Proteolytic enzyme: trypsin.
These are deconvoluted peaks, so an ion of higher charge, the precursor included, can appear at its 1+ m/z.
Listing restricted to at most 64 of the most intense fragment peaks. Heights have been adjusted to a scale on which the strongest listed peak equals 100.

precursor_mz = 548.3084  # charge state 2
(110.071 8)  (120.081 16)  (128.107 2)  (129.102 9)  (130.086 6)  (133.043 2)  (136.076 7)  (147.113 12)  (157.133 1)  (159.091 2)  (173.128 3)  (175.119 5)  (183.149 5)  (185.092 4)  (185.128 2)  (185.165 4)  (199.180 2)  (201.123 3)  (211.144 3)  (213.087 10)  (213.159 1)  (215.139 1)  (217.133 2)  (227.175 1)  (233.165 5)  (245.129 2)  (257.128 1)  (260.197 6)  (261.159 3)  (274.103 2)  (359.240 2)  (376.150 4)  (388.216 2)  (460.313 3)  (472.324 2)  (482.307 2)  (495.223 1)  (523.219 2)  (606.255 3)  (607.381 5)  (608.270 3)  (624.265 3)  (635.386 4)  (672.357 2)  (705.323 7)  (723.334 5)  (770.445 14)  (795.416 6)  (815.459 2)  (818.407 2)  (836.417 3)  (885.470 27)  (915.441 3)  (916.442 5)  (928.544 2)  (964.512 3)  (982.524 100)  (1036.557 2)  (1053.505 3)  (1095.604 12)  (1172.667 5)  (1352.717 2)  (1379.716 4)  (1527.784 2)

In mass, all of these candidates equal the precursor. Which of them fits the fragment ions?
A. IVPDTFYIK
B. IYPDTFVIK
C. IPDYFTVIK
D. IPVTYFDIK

Answer: C (IPDYFTVIK).

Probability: 0.99
Fragment matches:
F immonium	120.08
y1-H2O+	129.10
y1-NH3+	130.09
Y immonium	136.08
y1+	147.11
internal TV-CO	173.13
a2+	183.15
internal PD-CO	185.09
internal VI-CO	185.17
internal TV	201.12
b2+	211.14
internal PD	213.09
internal VI	213.16
y2+	260.20
internal PDY	376.15
y4+	460.31
internal PDYF	523.22
y5+	607.38
internal PDYFT	624.27
internal PDYFTV	723.33
y6+	770.45
b7-H2O+	818.41
b7+	836.42
y7+	885.47
y8-H2O+	964.51
y8+	982.52
precursor+	1095.60